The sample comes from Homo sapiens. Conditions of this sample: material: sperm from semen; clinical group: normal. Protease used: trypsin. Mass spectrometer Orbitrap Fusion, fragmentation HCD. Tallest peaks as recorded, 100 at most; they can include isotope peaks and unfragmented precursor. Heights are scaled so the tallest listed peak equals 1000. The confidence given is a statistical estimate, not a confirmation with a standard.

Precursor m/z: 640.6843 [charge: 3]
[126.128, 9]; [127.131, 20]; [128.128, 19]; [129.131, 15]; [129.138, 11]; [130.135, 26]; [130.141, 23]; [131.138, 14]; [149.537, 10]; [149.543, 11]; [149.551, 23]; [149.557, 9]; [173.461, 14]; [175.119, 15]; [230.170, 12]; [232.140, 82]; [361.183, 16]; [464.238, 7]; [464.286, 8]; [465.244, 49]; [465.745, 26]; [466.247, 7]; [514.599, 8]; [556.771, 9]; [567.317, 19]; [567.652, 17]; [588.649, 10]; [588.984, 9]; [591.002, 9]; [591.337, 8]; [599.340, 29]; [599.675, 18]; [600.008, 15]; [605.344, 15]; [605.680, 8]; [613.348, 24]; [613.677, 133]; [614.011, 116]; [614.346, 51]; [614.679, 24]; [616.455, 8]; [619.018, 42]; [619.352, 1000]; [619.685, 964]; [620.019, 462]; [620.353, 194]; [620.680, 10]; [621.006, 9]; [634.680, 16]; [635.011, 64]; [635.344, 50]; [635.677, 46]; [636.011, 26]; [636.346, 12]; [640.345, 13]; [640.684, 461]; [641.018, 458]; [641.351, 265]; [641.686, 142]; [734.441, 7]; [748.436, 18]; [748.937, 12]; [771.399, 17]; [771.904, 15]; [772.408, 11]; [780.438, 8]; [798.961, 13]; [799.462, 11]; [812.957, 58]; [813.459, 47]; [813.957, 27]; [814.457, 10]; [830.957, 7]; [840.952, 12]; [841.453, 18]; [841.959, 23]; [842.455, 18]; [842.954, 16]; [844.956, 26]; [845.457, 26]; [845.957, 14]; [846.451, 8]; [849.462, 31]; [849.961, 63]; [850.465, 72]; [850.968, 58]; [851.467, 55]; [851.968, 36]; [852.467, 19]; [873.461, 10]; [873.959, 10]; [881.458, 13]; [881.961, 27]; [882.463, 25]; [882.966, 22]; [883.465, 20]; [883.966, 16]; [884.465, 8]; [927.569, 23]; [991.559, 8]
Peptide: [TMT6plex]-M[Oxidation]K[TMT6plex]QEPVRSEEGR (strong)
PTMs: a TMT 6/10/11-plex tag on the N-terminus, oxidation on M1 and a TMT 6/10/11-plex tag on K2 | Chemical formula: C74[13C]8H140N22[15N]2O26S | Mass error: +0.5 ppm | Share of listed intensity explained: 75% | Neutral mass: 1919.031 Da
Annotated peaks: 126.13 = tag reporter, 127.13 = tag reporter, 128.13 = tag reporter, 129.13 = tag reporter, 129.14 = tag reporter, 130.14 = tag reporter, 130.14 = tag reporter, 131.14 = tag reporter, 175.12 = y_1, 230.17 = tag ion, 232.14 = y_2, 361.18 = y_3, 465.24 = y_8^2, 465.75 = y_8^2+i, 466.25 = y_8^2+2i, 619.35 = p-CH4SO^3, 619.69 = p-CH4SO^3+i, 620.02 = p-CH4SO^3+2i, 620.35 = p-CH4SO^3+3i, 634.68 = p-H2O^3, 635.01 = p-NH3^3, 635.34 = p-NH3^3+i, 635.68 = p-NH3^3+2i, 636.01 = p-NH3^3+3i, 640.68 = p^3, 641.02 = p^3+i, 641.35 = p^3+2i, 641.69 = p^3+3i, 780.44 = b_9^2, 844.96 = b_10^2, 845.46 = b_10^2+i, 845.96 = b_10^2+2i, 846.45 = b_10^2+3i, 873.46 = b_11^2, 873.96 = b_11^2+i, 927.57 = b_4-CH4SO, 991.56 = b_4